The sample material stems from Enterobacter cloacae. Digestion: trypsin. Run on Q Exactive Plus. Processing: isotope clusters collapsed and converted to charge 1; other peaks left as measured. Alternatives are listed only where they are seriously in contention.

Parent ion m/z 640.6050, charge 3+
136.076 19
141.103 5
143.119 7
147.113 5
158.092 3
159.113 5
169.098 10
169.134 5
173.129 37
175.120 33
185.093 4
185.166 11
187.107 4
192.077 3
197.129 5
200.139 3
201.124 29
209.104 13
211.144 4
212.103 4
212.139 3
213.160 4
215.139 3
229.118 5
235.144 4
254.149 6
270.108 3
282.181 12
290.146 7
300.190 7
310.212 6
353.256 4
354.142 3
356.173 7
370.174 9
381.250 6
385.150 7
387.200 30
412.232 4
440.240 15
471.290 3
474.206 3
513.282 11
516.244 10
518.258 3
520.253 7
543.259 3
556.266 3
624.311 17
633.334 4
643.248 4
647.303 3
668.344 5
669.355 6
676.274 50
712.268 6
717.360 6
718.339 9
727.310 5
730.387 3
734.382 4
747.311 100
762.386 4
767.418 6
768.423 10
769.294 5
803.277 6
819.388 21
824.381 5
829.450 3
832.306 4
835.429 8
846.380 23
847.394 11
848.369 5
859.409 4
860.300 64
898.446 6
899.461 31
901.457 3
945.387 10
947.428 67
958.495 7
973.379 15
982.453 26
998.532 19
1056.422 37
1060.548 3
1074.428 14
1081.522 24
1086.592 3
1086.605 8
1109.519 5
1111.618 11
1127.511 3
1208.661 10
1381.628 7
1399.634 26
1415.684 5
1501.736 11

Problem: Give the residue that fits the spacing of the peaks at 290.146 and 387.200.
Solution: A residue mass of 97.053, that of proline (P), matches the observed gap of 97.054.

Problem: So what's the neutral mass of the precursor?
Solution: 1918.793 Da. Working: subtract the proton mass 1.00728 from the m/z, then multiply by 3.

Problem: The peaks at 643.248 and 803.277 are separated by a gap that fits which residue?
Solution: The spacing of 160.029 matches cysteine (C) with carbamidomethylation, whose residue mass is 160.031.

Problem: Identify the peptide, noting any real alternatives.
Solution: {"AHFGDDC(cam)GITVAC(cam)EPDR": 0.99}

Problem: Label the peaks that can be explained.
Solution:
158.092 → y1-NH3
173.129 → int. TV-CO
175.120 → y1
197.129 → int. IT-H2O
201.124 → int. TV
209.104 → b2
215.139 → int. IT
290.146 → y2
356.173 → b3
370.174 → y3-NH3
387.200 → y3
516.244 → y4
643.248 → b6
676.274 → y5
747.311 → y6
803.277 → b7
832.306 → a8
846.380 → y7
847.394 → y7 13C
860.300 → b8
945.387 → a9
947.428 → y8
973.379 → b9
1056.422 → b10-H2O
1074.428 → b10